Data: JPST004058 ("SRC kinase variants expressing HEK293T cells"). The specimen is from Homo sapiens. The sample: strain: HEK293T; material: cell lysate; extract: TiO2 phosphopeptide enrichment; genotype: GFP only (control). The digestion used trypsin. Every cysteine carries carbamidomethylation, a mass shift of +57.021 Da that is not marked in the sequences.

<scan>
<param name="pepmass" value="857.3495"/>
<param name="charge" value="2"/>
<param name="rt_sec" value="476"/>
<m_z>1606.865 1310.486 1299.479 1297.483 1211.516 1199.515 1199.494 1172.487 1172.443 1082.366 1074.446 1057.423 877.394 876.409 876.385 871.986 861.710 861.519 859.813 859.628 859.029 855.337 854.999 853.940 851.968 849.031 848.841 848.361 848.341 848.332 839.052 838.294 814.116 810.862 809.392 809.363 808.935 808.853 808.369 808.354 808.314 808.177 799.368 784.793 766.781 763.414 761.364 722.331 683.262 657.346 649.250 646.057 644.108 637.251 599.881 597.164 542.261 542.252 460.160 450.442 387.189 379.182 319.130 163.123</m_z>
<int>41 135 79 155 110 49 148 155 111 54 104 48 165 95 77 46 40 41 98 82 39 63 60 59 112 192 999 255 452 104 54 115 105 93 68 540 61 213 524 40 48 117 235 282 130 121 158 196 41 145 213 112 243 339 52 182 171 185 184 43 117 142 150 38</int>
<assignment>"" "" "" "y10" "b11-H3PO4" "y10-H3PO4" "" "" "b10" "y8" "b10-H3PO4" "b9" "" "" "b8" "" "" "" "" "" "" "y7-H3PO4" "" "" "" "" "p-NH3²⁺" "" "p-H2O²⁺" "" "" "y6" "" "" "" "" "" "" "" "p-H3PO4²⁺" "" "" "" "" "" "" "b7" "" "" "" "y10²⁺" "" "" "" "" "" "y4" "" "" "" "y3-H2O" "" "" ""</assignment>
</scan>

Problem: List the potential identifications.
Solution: ETSVSKEDT(ph)DHEEK, probability 99%

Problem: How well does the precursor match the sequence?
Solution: A theoretical m/z of 857.3462 puts the error at +3.9 ppm.

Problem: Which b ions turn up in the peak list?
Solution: b7, b8, b9 and b10.

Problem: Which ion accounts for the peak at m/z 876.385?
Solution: Assignment for m/z 876.385: b8, i.e. the first 8 residues (ETSVSKED), charge 1+.